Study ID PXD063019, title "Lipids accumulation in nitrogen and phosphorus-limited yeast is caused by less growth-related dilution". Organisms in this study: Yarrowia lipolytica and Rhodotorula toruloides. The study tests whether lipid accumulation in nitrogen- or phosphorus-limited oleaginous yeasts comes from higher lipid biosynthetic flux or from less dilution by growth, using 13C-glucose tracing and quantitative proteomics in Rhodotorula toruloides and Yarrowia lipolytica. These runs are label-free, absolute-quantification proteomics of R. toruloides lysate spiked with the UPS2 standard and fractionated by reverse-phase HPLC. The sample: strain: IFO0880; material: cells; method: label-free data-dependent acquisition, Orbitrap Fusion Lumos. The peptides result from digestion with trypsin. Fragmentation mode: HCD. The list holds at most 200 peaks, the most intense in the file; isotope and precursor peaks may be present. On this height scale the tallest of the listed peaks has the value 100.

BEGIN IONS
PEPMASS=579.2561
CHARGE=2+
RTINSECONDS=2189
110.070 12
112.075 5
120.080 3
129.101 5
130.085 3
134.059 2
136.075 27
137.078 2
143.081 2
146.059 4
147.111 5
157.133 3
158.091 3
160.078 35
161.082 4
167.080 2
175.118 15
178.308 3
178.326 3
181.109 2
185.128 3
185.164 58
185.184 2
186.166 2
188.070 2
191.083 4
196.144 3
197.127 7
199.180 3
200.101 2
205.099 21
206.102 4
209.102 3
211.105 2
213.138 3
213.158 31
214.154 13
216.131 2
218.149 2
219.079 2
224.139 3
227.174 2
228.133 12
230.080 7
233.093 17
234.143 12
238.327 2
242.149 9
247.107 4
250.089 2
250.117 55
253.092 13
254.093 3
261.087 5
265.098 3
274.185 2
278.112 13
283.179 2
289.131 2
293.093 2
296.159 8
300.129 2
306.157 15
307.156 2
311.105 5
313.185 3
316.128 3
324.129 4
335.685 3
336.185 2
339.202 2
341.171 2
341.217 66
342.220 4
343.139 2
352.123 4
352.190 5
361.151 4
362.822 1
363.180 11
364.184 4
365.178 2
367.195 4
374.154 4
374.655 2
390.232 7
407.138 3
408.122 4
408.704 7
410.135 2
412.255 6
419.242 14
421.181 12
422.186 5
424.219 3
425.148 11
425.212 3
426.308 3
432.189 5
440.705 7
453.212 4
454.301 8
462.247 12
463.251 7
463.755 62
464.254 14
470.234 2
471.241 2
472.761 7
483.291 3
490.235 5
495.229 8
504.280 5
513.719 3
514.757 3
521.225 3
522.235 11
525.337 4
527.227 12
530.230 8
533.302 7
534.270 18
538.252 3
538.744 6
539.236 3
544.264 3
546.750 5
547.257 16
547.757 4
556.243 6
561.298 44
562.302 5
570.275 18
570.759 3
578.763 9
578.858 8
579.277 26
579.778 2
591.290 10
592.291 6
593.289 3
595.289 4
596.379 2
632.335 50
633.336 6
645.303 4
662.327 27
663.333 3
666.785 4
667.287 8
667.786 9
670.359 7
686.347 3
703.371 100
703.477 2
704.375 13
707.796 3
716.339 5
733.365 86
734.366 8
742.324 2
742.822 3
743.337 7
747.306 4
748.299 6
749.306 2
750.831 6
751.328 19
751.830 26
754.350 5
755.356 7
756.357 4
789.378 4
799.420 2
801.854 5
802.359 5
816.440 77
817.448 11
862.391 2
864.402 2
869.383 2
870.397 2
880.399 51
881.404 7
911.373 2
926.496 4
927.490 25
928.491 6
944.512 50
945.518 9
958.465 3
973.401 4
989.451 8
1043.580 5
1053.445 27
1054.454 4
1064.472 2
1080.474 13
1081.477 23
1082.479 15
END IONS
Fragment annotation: y6 at 733.365, a2 at 250.117, y7 at 880.399, imm. Y at 136.075, y5 at 662.327, y4 at 534.270, prec-CH4SO(2+) at 547.257, y1 at 175.118, y2 at 306.157, y3 at 419.242, b2 at 278.112, b3 at 425.148, y8(2+) at 522.235, y6 isotope at 734.366, y7-CH4SO(2+) at 408.704, y7 isotope at 881.404, y7(2+) at 440.705, y8-CH4SO(2+) at 490.235, b2-NH3 at 261.087, y7-NH3(2+) at 432.189, y6-NH3 at 716.339, b3-CH4SO at 361.151, b3-NH3 at 408.122, prec-CH4SO(2+) isotope at 547.757, y5-NH3 at 645.303, y5 isotope at 663.333, y8-NH3(2+) at 513.719, b3-H2O at 407.138, y1-NH3 at 158.091, y7-H2O at 862.391, y2-NH3 at 289.131, imm. Y isotope at 137.078
Call: NYM(+15.99)AQDIMR, 0.99
Modified residues: oxidation on M3 | Chemical formula: C47H76N14O16S2 | Monoisotopic mass: 1156.5005 Da | Precursor error: -2.5 ppm | Cleavages seen: 8 of 8 | Measured neutral mass: 1156.498 Da | Order not shown by the fragments: none
Another precursor seems to contribute: IVQIAAGNGVSK, 2+, precursor 578.84. Ions: y1 at 147.111, b2 at 213.158, y2 at 234.143, b3 at 341.217, y4 at 390.232, b4 at 454.301, y5 at 504.280, b5 at 525.337, y6 at 561.298, b6 at 596.379, y7 at 632.335, y8 at 703.371, y10 at 944.512, y11 at 1043.580